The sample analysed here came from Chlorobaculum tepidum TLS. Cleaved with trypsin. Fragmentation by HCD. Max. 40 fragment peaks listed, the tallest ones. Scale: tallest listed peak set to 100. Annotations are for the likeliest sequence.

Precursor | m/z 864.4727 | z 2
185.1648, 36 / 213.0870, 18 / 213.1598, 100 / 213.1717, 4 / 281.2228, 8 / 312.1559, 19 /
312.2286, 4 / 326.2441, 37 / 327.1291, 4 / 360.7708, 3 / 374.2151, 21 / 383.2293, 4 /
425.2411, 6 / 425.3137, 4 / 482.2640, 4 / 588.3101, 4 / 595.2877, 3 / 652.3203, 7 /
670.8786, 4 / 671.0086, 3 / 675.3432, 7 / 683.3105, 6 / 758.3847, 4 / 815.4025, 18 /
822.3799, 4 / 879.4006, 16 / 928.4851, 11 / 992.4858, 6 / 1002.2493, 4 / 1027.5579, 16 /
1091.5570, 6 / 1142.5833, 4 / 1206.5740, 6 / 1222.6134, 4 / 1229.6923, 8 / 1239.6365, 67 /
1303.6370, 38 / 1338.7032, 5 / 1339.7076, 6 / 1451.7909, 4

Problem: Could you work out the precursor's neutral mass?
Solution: 1726.931 Da, the result of (m/z minus 1.00728) times 2.

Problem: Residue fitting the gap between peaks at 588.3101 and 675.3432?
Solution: The gap equals 87.0331 and corresponds to serine (S), which has a residue mass of 87.0320.

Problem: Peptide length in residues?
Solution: Residue count: 16.

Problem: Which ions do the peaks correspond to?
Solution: 374.2151 -> y3, 588.3101 -> y5, 675.3432 -> y6, 822.3799 -> y7, 879.4006 -> y8, 992.4858 -> y9, 1091.5570 -> y10, 1206.5740 -> y11, 1303.6370 -> y12, 652.3203 -> y12 2+, 213.1598 -> b2, 326.2441 -> b3, 425.3137 -> b4, 758.3847 -> y7-CH4SO, 815.4025 -> y8-CH4SO, 928.4851 -> y9-CH4SO, 1027.5579 -> y10-CH4SO, 1142.5833 -> y11-CH4SO, 1239.6365 -> y12-CH4SO, 1338.7032 -> y13-CH4SO, 1451.7909 -> y14-CH4SO, 185.1648 -> a2, 213.0870 -> internal PD, 312.1559 -> internal VPD, 312.2286 -> internal VIV, 425.2411 -> internal IVPD, 482.2640 -> internal PDVLG, 1339.7076 -> y13-CH4SO isotope

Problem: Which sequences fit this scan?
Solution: LVIVPDVLGM(+15.99)SVDQAR, confident

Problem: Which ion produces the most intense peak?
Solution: m/z 213.1598: b2, the first 2 residues (LV), charge 1+.

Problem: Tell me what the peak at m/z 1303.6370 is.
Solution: m/z 1303.6370 is due to y12, that is, the last 12 residues (PDVLGMSVDQAR), charge 1+.

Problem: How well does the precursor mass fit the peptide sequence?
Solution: Expected m/z 864.4717; deviation +1.2 ppm.